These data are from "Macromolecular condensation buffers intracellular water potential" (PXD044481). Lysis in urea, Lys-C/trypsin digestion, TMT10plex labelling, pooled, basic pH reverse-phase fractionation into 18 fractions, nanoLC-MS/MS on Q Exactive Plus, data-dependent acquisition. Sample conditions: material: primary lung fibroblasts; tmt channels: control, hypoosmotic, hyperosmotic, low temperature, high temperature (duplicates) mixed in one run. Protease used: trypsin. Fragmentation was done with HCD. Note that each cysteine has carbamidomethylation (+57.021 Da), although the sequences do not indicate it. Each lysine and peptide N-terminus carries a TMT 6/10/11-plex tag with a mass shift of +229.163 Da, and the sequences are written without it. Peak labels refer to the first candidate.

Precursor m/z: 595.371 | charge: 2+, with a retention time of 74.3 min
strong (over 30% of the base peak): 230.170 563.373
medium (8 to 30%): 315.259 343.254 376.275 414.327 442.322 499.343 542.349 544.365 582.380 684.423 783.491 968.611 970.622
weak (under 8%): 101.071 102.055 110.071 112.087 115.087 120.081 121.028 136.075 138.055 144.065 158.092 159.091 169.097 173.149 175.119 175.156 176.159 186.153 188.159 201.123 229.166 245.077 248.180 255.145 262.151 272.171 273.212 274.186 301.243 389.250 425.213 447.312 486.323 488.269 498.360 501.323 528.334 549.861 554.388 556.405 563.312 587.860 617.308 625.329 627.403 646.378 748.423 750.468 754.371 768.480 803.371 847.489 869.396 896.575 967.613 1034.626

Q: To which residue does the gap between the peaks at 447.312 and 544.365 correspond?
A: That is a gap of 97.053, so it matches proline (P) (residue mass 97.053).

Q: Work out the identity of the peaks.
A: 376.275 -> y1 +K; 447.312 -> y2 +A; 544.365 -> y3 +P; 748.423 -> y5 +GM(+15.99); 847.489 -> y6 +V; 343.254 -> b1 +L; 442.322 -> b2 +V; 499.343 -> b3 +G; 646.378 -> b4 +M(+15.99); 627.403 -> y4-CH4SO; 684.423 -> y5-CH4SO; 783.491 -> y6-CH4SO; 582.380 -> b4-CH4SO; 750.468 -> b6-CH4SO; 315.259 -> a1; 414.327 -> a2; 563.373 -> precursor-CH4SO++; 230.170 -> intact tag

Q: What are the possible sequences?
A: LVGM(+15.99)PAK
Certainty: 0.99
Probably co-isolated: NGSEADIDESLYSR/3 at m/z 595.62, with 175.119 -> y1; 262.151 -> y2; 425.213 -> y3; 488.269 -> b3; 617.308 -> b4; 625.329 -> y5; 754.371 -> y6; 803.371 -> b6; 869.396 -> y7